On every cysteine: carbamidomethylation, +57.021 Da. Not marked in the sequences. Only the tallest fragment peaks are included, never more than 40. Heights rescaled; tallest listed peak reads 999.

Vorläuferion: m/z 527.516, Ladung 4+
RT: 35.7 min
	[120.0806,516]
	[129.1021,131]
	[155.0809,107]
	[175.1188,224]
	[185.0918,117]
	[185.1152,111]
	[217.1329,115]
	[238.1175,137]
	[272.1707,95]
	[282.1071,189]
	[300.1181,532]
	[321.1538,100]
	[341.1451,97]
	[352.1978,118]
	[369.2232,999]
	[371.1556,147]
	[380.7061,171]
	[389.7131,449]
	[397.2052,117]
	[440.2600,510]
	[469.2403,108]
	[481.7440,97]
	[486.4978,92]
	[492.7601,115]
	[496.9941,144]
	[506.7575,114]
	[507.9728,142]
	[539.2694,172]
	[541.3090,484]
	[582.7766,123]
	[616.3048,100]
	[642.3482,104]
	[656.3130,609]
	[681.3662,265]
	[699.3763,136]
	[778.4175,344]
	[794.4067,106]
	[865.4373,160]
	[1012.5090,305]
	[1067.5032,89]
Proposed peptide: FPDQKPEVAPSDPGTTAPPR (99%)
Mods: none
Monoisotopic mass: 2106.0382 Da
Share of listed intensity explained: 82%
Bond coverage: 9 of 19
Protein: Rabphilin-3A (RPH3A, Q9Y2J0)
Position in protein: 310-329
Species: Homo sapiens
Order not shown by the fragments: F1-K5, P6-A9, P10-D12, G14-T15
Interpreted peaks:
369.2232,y3
656.3130,b12²⁺
300.1181,PSD internal
120.0806,imm(F)
440.2600,y4
541.3090,y5
389.7131,y8-H2O²⁺
778.4175,y8-H2O
1012.5090,b9
681.3662,y7-H2O
175.1188,y1
282.1071,PSD-H2O internal
539.2694,y11-H2O²⁺
865.4373,y17-H2O²⁺
371.1556,APSD internal
699.3763,y7
352.1978,y3-NH3
397.2052,PEVA internal
185.0918,PS internal
217.1329,a2
506.7575,b9²⁺
185.1152,y3²⁺
469.2403,PDQK internal
155.0809,PG internal
616.3048,b5
341.1451,PDQ internal
272.1707,y2

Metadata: Material from Homo sapiens was analysed. Proteins were proteolysed with trypsin. Acquired with HCD fragmentation.